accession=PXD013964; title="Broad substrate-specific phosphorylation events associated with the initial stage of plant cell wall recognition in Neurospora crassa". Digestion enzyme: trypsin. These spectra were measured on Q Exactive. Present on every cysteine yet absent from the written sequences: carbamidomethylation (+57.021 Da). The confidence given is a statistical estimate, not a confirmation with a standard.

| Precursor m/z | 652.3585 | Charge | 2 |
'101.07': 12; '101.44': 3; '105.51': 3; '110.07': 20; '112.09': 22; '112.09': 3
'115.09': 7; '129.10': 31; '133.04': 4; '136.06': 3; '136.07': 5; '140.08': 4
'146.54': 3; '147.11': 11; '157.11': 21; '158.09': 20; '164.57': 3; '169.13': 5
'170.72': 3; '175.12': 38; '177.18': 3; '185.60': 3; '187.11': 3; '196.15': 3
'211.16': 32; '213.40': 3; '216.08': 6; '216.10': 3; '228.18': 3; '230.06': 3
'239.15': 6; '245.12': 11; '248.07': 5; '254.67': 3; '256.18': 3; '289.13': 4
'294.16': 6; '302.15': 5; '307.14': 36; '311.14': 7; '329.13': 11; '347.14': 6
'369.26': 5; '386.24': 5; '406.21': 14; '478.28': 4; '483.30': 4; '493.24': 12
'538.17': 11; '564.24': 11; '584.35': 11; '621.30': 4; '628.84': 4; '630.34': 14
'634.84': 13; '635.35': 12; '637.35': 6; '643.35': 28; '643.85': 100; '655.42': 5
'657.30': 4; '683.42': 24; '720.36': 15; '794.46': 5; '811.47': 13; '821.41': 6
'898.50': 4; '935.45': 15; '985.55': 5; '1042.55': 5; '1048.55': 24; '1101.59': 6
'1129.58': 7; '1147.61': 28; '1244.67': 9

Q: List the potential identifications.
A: RVLNTVQSSGSR
Certainty: near certain, 99%

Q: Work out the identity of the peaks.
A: y1 175.12, y4 406.21, y5 493.24, y6 621.30, y7 720.36, y8 821.41, y9 935.45, y10 1048.55, y11 1147.61, b2 256.18, b3 369.26, b4 483.30, b5 584.35, b6 683.42, b7 811.47, b8 898.50, b9 985.55, b10 1042.55, b11 1129.58, y1-H2O 157.11, y1-NH3 158.09, y2-NH3 245.12, y3-NH3 302.15, b2-NH3 239.15, b7-NH3 794.46, a2 228.18, p-H2O++ 643.35, p-NH3++ 643.85, NT internal 216.10, Imm-Q 101.07, Imm-R-NH3 112.09

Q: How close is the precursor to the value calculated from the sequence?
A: The error is +1.6 ppm, given a calculated m/z of 652.3575.

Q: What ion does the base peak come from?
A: The ion at m/z 643.85 is p-NH3++, corresponding to the whole peptide after loss of ammonia.

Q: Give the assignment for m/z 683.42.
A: mz=683.42; ion=b6; description=the first 6 residues (RVLNTV), charge 1+

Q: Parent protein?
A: Autophagy-related protein 27 (NCU03543, Q1K5D2), residues 365 to 376.